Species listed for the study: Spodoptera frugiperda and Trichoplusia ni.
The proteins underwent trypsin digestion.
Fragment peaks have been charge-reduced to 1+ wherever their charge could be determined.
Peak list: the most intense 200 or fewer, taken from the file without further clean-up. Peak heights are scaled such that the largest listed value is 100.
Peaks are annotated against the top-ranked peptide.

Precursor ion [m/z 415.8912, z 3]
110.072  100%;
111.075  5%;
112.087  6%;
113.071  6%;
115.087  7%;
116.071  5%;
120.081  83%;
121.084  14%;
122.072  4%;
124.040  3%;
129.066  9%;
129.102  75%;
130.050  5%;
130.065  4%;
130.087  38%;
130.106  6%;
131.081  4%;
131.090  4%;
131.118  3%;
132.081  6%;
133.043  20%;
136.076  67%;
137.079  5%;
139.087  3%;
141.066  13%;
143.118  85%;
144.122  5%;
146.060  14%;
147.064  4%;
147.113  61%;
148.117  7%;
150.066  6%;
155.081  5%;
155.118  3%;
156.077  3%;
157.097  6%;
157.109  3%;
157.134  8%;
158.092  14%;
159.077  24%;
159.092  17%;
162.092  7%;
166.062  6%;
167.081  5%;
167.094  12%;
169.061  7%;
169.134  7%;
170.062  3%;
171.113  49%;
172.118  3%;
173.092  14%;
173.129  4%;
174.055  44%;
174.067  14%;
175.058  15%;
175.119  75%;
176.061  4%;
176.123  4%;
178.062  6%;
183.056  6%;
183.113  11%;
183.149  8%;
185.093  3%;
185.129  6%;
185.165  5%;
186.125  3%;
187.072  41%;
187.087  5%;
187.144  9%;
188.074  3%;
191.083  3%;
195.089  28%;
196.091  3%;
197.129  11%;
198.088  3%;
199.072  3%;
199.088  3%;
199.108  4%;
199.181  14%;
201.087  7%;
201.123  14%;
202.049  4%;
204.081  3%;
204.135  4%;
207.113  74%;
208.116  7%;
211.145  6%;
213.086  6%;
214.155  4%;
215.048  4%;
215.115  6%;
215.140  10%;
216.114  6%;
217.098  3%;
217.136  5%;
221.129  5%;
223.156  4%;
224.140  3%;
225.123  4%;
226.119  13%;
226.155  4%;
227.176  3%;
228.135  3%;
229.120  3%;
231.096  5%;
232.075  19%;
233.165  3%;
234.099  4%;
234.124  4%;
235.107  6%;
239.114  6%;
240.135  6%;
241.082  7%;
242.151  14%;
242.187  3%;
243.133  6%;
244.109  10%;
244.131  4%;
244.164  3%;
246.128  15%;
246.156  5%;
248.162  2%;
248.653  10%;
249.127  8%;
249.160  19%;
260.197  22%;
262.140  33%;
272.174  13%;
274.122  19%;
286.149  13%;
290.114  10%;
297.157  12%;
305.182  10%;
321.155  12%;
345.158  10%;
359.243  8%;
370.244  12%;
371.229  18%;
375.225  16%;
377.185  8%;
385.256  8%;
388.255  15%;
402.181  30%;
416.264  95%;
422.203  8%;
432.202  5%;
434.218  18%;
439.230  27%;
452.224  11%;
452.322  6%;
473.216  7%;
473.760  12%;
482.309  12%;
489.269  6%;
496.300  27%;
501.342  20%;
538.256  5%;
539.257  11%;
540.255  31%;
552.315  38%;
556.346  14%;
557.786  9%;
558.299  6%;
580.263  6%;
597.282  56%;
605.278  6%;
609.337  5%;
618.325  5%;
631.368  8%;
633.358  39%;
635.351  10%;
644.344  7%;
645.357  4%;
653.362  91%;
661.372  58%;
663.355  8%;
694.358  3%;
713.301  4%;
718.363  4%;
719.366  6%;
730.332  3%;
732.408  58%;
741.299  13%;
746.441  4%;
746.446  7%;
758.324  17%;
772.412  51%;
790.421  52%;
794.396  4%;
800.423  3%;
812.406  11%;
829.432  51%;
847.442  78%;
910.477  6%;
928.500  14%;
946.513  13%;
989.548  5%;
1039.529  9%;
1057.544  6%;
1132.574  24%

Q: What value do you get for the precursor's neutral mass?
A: With 1.00728 as the proton mass, (m/z − 1.00728) × 3 = 1244.652 Da.

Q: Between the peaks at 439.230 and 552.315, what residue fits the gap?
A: The separation is 113.085, consistent with leucine or isoleucine (L/I) at residue mass 113.084.

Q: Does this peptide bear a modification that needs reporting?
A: Negative.

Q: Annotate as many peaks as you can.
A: 110.072 [H immonium] | 653.362 [y5] | 143.118 [a2] | 847.442 [y7] | 175.119 [y1] | 136.076 [Y immonium] | 790.421 [y6] | 829.432 [y7-H2O] | 772.412 [y6-H2O] | 171.113 [b2] | 552.315 [y4] | 439.230 [y3] | 1132.574 [y10] | 928.500 [y8-H2O] | 158.092 [y1-NH3] | 946.513 [y8] | 473.760 [y8++] | 297.157 [b6++] | 635.351 [y5-H2O] | 557.786 [y10-H2O++] | 422.203 [y3-NH3] | 112.087 [R-NH3 immonium] | 1057.544 [y9-H2O] | 144.122 [a2 M+1] | 137.079 [Y immonium M+1] | 111.075 [H immonium M+1] | 176.123 [y1 M+1] | 172.118 [b2 M+1] | 694.358 [b7] | 157.109 [y1-H2O]

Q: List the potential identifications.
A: LGEVGHTLYTR (99%)

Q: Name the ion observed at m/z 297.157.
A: m/z 297.157 is assigned as b6++, that is, the first 6 residues (LGEVGH), charge 2+.

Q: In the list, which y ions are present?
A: y1, y3, y4, y5, y6, y7, y8 and y10.

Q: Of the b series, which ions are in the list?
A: b2, b6 and b7.